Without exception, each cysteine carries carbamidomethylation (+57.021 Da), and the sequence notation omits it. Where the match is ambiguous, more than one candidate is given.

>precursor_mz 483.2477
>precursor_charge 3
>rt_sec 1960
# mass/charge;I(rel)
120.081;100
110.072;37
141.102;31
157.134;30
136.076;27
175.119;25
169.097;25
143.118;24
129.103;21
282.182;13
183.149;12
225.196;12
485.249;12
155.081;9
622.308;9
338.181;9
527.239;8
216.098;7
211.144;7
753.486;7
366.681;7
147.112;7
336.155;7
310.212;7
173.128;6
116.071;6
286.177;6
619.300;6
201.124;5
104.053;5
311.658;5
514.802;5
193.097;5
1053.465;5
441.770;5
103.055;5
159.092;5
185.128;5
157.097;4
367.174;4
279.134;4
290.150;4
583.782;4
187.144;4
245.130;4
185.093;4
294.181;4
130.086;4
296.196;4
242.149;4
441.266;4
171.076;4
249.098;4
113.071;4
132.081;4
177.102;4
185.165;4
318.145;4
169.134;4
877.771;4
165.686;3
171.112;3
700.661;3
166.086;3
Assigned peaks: 175.119 -> y1; 338.181 -> y2; 485.249 -> y3; 622.308 -> y4; 311.658 -> y4++; 1053.465 -> y8; 527.239 -> y8++; 583.782 -> y9++; 619.300 -> y10++; 211.144 -> b2; 282.182 -> b3; 367.174 -> y5-NH3++; 183.149 -> a2; 141.102 -> internal PA-CO; 157.134 -> internal AI-CO; 169.097 -> internal PA; 173.128 -> internal IS-CO; 185.128 -> internal AI; 201.124 -> internal IS; 110.072 -> immonium H; 120.081 -> immonium F; 136.076 -> immonium Y
Proposed sequence: LPAISTDQHFYR
Probability correct: 99%
Calculated mass: 1446.7256 Da | Precursor mass error: -3.0 ppm | Explained intensity: 62% | Bonds covered: 7 of 11 | Precursor neutral mass: 1446.721 Da | Order not shown by the fragments: L1-P2, S5-Q8

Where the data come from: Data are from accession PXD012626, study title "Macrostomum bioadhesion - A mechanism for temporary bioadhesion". The sample originates from Macrostomum lignano. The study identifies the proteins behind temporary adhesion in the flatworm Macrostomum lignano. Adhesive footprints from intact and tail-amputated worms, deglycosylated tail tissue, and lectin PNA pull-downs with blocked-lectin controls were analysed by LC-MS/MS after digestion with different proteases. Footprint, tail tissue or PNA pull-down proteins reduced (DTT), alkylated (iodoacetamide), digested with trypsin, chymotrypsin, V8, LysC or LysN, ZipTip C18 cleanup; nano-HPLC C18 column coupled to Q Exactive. Sample details: strain: DV1. Protease: trypsin. Spectra were acquired by HCD fragmentation; the instrument was Q Exactive.